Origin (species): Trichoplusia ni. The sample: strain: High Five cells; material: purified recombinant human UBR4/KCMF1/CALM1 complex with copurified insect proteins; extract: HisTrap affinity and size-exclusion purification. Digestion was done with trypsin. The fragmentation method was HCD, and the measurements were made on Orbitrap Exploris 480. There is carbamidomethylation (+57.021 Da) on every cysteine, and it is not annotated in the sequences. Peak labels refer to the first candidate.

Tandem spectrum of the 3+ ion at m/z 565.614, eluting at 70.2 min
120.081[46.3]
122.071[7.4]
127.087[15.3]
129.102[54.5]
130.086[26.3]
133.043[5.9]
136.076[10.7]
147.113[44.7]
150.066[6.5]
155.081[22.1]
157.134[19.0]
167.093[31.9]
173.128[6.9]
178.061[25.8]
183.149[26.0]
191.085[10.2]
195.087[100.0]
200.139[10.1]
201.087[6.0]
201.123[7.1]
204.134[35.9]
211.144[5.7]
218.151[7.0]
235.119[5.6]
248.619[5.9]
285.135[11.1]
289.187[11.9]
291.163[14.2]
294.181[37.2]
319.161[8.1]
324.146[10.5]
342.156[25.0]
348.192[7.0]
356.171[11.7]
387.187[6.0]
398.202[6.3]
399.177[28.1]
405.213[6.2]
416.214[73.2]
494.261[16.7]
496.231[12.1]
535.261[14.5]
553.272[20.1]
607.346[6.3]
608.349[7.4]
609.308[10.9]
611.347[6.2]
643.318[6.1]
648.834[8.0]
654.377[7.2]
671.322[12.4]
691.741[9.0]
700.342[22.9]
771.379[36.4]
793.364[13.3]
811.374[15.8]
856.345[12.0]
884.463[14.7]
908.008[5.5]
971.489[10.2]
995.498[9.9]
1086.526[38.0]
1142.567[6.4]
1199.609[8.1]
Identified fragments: 147.113 = y1 | 204.134 = y2 | 319.161 = y3 | 416.214 = y4 | 553.272 = y5 | 700.342 = y6 | 771.379 = y7 | 884.463 = y8 | 971.489 = y9 | 1086.526 = y10 | 1199.609 = y11 | 648.834 = y12(2+) | 195.087 = b2 | 342.156 = b3 | 399.177 = b4 | 496.231 = b5 | 248.619 = b5(2+) | 811.374 = b8 | 995.498 = b10 | 1142.567 = b11 | 129.102 = y1-18 | 130.086 = y1-17 | 398.202 = y4-18 | 535.261 = y5-18 | 324.146 = b3-18 | 191.085 = b4-18(2+) | 793.364 = b8-18 | 167.093 = a2 | 127.087 = int(GP-28) | 155.081 = int(GP) | 173.128 = int(SL-28) | 183.149 = int(PI-28) | 201.123 = int(SL) | 211.144 = int(PI) | 235.119 = int(HP) | 285.135 = int(HF) | 356.171 = int(AFH) | 387.187 = int(N[Deamidated]SLA) | 120.081 = Imm-F
Interpretation: GHFGPIN[Deamidated]SLAFHPDGK
P(correct): 98%
Lower-ranked matches: none close
Modified residues: deamidation on N7
Chemical formula: C78H111N21O22
Calculated monoisotopic mass: 1693.8213 Da
Bonds covered: 14 of 15
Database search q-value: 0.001
Organism: Trichoplusia ni
Observed mass: 1693.820 Da